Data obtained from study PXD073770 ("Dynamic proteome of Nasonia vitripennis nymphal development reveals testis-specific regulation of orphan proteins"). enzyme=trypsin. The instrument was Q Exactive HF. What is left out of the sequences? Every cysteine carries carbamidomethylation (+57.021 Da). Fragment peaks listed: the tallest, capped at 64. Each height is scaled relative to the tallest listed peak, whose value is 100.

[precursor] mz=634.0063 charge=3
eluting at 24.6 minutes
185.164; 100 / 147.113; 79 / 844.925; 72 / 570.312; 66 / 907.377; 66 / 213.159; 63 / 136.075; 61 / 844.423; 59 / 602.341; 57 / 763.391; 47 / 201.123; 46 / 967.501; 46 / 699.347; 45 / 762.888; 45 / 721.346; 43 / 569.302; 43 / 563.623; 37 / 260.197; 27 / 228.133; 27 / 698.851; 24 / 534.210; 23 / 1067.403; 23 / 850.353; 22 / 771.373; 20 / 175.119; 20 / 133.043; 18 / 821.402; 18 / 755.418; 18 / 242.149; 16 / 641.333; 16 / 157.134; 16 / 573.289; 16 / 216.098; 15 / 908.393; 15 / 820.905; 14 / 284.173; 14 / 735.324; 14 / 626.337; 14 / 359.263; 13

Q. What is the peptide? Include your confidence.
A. VLYKDGEKPDHCVVIK [very high, 99%]

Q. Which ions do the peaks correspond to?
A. 147.113 y1+, 260.197 y2+, 359.263 y3+, 755.418 y6+, 967.501 y8+, 641.333 y11++, 698.851 y12++, 762.888 y13++, 844.423 y14++, 213.159 b2+, 573.289 b10++, 771.373 b13++, 820.905 b14++, 185.164 a2+, 133.043 immonium C(cam), 136.075 immonium Y, 763.391 y13++ M+1, 821.402 b14++ M+1, 844.925 y14++ M+1

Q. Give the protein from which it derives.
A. inositol-3-phosphate synthase (100120488, A0A7M7G4S9), residues 372 to 387.